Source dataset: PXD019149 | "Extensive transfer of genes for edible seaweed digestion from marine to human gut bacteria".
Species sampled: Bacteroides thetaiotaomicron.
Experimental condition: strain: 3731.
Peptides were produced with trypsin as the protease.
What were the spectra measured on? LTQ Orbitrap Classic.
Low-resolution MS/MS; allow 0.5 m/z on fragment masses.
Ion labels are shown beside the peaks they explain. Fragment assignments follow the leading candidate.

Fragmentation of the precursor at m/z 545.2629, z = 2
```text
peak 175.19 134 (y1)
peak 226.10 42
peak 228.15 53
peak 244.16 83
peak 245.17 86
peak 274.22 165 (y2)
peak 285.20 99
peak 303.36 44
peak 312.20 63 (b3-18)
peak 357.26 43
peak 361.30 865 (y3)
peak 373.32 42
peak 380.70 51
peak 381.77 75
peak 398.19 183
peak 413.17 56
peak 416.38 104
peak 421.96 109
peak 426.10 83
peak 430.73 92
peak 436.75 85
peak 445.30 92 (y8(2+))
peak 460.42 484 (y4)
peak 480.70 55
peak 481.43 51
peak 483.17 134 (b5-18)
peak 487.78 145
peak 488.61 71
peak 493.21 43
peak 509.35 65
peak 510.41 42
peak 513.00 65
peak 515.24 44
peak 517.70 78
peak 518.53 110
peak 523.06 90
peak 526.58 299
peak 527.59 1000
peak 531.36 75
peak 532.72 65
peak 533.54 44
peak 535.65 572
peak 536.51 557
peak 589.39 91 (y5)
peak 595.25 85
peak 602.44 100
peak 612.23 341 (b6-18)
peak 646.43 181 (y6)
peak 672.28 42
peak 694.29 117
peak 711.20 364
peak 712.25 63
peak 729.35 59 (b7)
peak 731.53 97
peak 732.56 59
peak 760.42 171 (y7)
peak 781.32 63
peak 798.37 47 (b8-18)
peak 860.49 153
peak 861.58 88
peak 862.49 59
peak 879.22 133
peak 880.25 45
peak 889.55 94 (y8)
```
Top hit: EAENGEVSVR
Probability: 99%
Modifications: none
Intensity explained: 32%
Cleavages seen: 8 of 9
Source protein: Threonine--tRNA ligase (thrS, Q8AAP2)